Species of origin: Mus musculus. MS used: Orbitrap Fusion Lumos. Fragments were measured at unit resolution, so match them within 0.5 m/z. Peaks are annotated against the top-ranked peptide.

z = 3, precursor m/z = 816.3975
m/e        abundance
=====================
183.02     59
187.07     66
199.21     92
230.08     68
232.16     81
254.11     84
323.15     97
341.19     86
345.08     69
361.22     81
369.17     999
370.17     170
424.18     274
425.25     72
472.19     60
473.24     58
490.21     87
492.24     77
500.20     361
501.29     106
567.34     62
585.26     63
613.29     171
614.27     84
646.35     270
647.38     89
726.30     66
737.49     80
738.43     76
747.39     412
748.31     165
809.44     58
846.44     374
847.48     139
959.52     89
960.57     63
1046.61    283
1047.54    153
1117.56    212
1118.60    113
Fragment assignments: 183.02 is b2, 232.16 is y2, 254.11 is b3, 341.19 is a4, 361.22 is y3, 369.17 is b4, 370.17 is b4 isotope, 490.21 is y4, 500.20 is b5, 501.29 is b5 isotope, 585.26 is a6, 613.29 is b6, 614.27 is b6 isotope, 646.35 is y6, 647.38 is y6 isotope, 726.30 is b7, 747.39 is y7, 748.31 is y7 isotope, 846.44 is y8, 847.48 is y8 isotope, 959.52 is y9, 960.57 is y9 isotope, 1046.61 is y10, 1047.54 is y10 isotope, 1117.56 is y11, 1118.60 is y11 isotope
Sequences that fit:
  [Ammonia-loss]-QAADMILLDDNFASIVTGVEEGR, secure, 99%
Modified residues: ammonia loss on the N-terminus
Formula: C105H167N27O38S
Calculated monoisotopic mass: 2446.1686 Da
Precursor error: +0.8 ppm
Matched intensity: 80%
Cleavages seen: 15 of 22
Neutral mass: 2446.171 Da
Order not shown by the fragments: Q1-A2, L8-F12, G18-V19, G22-R23